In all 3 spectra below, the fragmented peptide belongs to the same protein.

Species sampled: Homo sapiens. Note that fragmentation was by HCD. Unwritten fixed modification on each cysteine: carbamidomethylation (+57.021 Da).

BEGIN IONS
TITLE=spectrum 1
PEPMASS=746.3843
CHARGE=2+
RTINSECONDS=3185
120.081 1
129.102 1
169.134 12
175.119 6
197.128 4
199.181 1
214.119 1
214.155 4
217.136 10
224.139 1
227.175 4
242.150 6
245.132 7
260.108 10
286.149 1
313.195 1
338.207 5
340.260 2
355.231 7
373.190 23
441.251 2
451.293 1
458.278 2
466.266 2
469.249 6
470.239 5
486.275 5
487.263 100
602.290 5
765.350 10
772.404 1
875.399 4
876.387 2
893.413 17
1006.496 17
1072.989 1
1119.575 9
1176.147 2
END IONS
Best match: LMQLLQYDPSQR
P(correct): 0.99
Fragment assignments:
| m/z | ion |
|---|---|
| 175.119 | y1 |
| 199.181 | internal LL-CO |
| 214.155 | internal QL-CO |
| 217.136 | a2 |
| 227.175 | internal LL |
| 242.150 | internal QL |
| 245.132 | b2 |
| 260.108 | internal MQ |
| 286.149 | y2-NH3 |
| 355.231 | internal QLL |
| 373.190 | b3 |
| 458.278 | a4 |
| 469.249 | b4-NH3 |
| 470.239 | y4-NH3 |
| 486.275 | b4 |
| 487.263 | y4 |
| 602.290 | y5 |
| 765.350 | y6 |
| 875.399 | y7-H2O |
| 876.387 | y7-NH3 |
| 893.413 | y7 |
| 1006.496 | y8 |
| 1119.575 | y9 |

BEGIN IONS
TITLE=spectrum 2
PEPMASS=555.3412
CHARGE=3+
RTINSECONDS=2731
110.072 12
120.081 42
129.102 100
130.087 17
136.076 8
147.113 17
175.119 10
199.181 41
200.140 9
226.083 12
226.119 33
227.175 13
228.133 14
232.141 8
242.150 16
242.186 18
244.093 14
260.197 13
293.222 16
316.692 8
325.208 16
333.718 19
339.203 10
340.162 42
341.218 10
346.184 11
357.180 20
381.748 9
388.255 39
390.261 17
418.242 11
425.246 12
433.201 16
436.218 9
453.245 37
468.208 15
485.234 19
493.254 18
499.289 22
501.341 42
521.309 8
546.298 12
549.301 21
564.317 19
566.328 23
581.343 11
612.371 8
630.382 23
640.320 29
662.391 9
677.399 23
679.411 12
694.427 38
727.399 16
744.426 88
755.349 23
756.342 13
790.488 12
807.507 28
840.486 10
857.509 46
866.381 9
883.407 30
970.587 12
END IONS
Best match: LKPQNLLINELGAIK
P(correct): 0.99
Fragment assignments:
| m/z | ion |
|---|---|
| 129.102 | y1-H2O |
| 130.087 | y1-NH3 |
| 147.113 | y1 |
| 242.150 | internal LGA |
| 242.186 | b2 |
| 260.197 | y2 |
| 339.203 | b6-NH3^2 |
| 340.162 | internal PQN |
| 341.218 | internal NLL |
| 357.180 | internal INE |
| 388.255 | y4 |
| 453.245 | internal PQNL |
| 501.341 | y5 |
| 564.317 | b5-NH3 |
| 566.328 | internal PQNLL |
| 581.343 | b5 |
| 612.371 | y6-H2O |
| 630.382 | y6 |
| 677.399 | b6-NH3 |
| 679.411 | internal PQNLLI |
| 694.427 | b6 |
| 727.399 | y7-NH3 |
| 744.426 | y7 |
| 790.488 | b7-NH3 |
| 807.507 | b7 |
| 840.486 | y8-NH3 |
| 857.509 | y8 |
| 970.587 | y9 |

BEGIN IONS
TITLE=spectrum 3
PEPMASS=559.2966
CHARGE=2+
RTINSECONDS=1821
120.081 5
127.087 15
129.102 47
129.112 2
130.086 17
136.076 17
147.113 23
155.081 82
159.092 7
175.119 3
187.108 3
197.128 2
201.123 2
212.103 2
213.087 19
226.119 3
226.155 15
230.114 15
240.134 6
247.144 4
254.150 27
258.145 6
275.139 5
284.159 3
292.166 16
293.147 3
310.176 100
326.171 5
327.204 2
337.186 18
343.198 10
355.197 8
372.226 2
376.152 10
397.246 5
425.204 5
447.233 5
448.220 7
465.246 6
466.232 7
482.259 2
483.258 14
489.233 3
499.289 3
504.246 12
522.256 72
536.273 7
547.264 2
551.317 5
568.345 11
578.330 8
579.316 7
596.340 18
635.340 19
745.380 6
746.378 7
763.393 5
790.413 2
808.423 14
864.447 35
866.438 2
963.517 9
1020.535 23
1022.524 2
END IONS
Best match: PGVTQLPDYK
P(correct): 0.99
Fragment assignments:
| m/z | ion |
|---|---|
| 127.087 | a2 |
| 129.102 | y1-H2O |
| 130.086 | y1-NH3 |
| 136.076 | imm(Y) |
| 147.113 | y1 |
| 155.081 | b2 |
| 201.123 | internal VT |
| 212.103 | internal TQ-H2O |
| 213.087 | internal PD |
| 226.155 | a3 |
| 230.114 | internal TQ |
| 240.134 | internal GVT-H2O |
| 254.150 | b3 |
| 258.145 | internal GVT |
| 292.166 | y2-H2O |
| 293.147 | y2-NH3 |
| 310.176 | y2 |
| 326.171 | internal LPD |
| 327.204 | a4 |
| 337.186 | b4-H2O |
| 343.198 | internal TQL |
| 355.197 | b4 |
| 376.152 | internal PDY |
| 425.204 | y3 |
| 465.246 | b5-H2O |
| 466.232 | b5-NH3 |
| 482.259 | y8^2 |
| 483.258 | b5 |
| 489.233 | internal LPDY |
| 504.246 | y4-H2O |
| 522.256 | y4 |
| 568.345 | a6 |
| 578.330 | b6-H2O |
| 579.316 | b6-NH3 |
| 596.340 | b6 |
| 635.340 | y5 |
| 746.378 | y6-NH3 |
| 763.393 | y6 |
| 790.413 | b8-H2O |
| 808.423 | b8 |
| 864.447 | y7 |
| 963.517 | y8 |
| 1020.535 | y9 |

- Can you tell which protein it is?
  Cyclin-dependent kinase 3 (CDK3, Q00526).

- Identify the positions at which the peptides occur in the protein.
  LKPQNLLINELGAIK (128-142), PGVTQLPDYK (228-237), LMQLLQYDPSQR (263-274).

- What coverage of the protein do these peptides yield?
  Together they cover 37 out of 305 residues (12%).